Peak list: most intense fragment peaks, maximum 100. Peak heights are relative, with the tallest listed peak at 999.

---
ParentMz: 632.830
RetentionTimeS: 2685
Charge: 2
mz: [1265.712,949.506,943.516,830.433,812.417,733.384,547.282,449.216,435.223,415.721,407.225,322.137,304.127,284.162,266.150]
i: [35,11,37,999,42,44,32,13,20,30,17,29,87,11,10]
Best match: GTYIPVSVASDR
Probability correct: 90%
Mods: none | Theoretical neutral mass: 1263.6459 Da | Intensity explained: 96% | Observed mass: 1263.645 Da | Order not shown by the fragments: G1-Y3, V6-S7, V8-R12
Annotated peaks:
m/z 266.15: internal PVS-H2O
m/z 284.16: internal PVS
m/z 304.13: b3-H2O
m/z 322.14: b3
m/z 407.23: a4
m/z 415.72: y8^2+
m/z 435.22: b4
m/z 547.28: y5
m/z 733.38: y7
m/z 812.42: y8-H2O
m/z 830.43: y8
m/z 943.52: y9

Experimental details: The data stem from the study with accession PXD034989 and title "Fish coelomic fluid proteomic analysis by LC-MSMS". Proteins were subjected to digestion with trypsin. MS used: timsTOF Pro.